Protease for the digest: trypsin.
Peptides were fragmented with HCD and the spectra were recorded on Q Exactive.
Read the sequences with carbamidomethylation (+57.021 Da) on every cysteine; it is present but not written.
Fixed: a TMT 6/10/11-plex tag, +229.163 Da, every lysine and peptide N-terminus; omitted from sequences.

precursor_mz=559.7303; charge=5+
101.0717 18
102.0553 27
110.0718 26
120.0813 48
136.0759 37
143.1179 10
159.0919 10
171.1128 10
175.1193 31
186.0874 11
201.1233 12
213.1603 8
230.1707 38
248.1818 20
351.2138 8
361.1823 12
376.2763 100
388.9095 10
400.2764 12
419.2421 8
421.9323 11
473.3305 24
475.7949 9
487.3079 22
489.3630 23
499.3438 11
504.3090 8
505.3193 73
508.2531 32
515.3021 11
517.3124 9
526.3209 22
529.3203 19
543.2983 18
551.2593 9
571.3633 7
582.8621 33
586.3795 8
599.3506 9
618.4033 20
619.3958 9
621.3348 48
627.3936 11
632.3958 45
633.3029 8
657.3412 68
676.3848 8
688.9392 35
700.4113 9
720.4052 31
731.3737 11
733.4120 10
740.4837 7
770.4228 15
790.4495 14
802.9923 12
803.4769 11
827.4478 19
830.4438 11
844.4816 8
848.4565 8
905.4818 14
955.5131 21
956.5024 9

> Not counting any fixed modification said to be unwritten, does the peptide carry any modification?
No, none to report.

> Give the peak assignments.
376.28: y1 +K | 505.32: y2 +E | 618.40: y3 +I | 790.45: y5 +GD | 475.79: b4++ | 526.32: b5++ +T | 351.21: b5+++ | 582.86: b6++ +L | 388.91: b6+++ | 632.40: b7++ +V | 421.93: b7+++ | 688.94: b8++ +L | 802.99: b10++ +LD | 487.31: y2-H2O | 517.31: b5-H2O++ | 102.06: imm. E | 110.07: imm. H | 230.17: intact tag

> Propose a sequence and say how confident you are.
KPEHTLVLLDTEGLGDIEK
How sure: confident
Alternatives: none in contention